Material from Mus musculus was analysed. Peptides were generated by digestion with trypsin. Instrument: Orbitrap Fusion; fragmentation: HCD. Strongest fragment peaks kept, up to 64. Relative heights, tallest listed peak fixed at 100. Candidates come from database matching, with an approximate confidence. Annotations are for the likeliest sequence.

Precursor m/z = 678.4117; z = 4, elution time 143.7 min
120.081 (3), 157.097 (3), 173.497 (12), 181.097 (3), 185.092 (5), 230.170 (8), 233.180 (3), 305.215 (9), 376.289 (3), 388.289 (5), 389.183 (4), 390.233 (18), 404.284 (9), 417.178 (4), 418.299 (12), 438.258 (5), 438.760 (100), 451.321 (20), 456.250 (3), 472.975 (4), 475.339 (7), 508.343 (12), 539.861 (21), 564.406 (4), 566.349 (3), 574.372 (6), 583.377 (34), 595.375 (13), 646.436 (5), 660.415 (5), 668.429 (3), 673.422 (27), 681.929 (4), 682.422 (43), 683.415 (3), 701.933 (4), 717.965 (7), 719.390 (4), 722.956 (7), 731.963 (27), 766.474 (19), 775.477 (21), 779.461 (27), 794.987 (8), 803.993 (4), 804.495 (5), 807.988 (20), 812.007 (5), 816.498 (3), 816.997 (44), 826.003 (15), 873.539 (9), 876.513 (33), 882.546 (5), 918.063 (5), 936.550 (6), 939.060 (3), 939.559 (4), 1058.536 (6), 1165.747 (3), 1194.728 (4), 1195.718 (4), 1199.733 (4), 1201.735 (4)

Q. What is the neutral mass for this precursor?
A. It comes to 2709.618 Da, via (m/z − 1.00728) × 4.

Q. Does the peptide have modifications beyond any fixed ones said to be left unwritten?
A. Yes, as follows: a TMTpro tag on the N-terminus, a TMTpro tag on K2 and a TMTpro tag on K18.

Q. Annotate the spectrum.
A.
- 451.321: y1 +K[TMTpro]
- 508.343: y2 +G
- 595.375: y3 +S
- 779.461: y5 +PS
- 390.233: y5(2+)
- 876.513: y6 +P
- 438.760: y6(2+)
- 404.284: b1 +[TMTpro]-V
- 475.339: b3(2+) +K[TMTpro]L
- 539.861: b4(2+) +E
- 1165.747: b5 +S
- 583.377: b5(2+)
- 682.422: b7(2+) +PT
- 731.963: b8(2+) +V
- 775.477: b9(2+) +S
- 826.003: b10(2+) +T
- 882.546: b11(2+) +L
- 918.063: b12(2+) +A
- 574.372: b5-H2O(2+)
- 673.422: b7-H2O(2+)
- 722.956: b8-H2O(2+)
- 766.474: b9-H2O(2+)
- 816.997: b10-H2O(2+)
- 873.539: b11-H2O(2+)
- 376.289: a1
- 157.097: int(SP-CO)
- 185.092: int(SP)
- 305.215: intact tag

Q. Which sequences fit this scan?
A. [TMTpro]-VK[TMTpro]LESPTVSTLAPPSSGK[TMTpro], probability 99%

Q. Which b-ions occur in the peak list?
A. b1, b3, b4, b5, b7, b8, b9, b10, b11 and b12.

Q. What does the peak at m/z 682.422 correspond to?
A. m/z 682.422 is labelled b7(2+), which refers to the first 7 residues (VKLESPT), charge 2+.

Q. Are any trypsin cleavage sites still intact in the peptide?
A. 1 left uncut: after K2.